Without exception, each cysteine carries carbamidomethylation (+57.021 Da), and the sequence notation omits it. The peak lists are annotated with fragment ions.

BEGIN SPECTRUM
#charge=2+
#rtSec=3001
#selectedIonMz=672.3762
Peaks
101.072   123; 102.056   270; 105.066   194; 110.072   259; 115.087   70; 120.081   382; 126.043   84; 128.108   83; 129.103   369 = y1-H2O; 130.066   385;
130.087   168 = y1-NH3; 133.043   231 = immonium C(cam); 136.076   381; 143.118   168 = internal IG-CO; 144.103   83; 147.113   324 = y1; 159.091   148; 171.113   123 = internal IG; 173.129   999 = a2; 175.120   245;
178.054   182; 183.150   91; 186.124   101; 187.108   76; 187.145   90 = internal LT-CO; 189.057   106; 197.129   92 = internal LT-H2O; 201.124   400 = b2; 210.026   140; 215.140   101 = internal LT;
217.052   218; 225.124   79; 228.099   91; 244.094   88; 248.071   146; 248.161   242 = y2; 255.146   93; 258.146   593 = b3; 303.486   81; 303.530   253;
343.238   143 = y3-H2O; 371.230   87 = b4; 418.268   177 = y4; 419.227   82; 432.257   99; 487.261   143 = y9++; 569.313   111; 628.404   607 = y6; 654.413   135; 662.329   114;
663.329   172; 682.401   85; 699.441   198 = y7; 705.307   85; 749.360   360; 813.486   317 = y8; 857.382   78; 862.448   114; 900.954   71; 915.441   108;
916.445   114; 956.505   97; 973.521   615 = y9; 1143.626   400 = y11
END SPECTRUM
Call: SIGLCNAPIGLTK
Confidence: confident, 99%
Modifications: only the fixed ones; Calculated mass: 1342.7279 Da; Mass error: +7.4 ppm; Matched intensity: 51%; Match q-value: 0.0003; Source protein: 6-phospho-beta-glucosidase (KB449_34555, A0ABT6TTD1); Measured neutral mass: 1342.738 Da; Order taken from the database: S1-I2, P8-I9, G10-L11

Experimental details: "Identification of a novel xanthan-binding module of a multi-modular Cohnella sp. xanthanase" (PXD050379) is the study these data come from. The sample analysed here came from Cohnella sp. Sample details: strain: 56 VKM B-36720; genome: JAZDQE000000000; material: culture supernatant (secretome); extract: in-gel tryptic digest. Peptides were produced with trypsin as the protease. Spectra were recorded on Q Exactive HF using HCD fragmentation.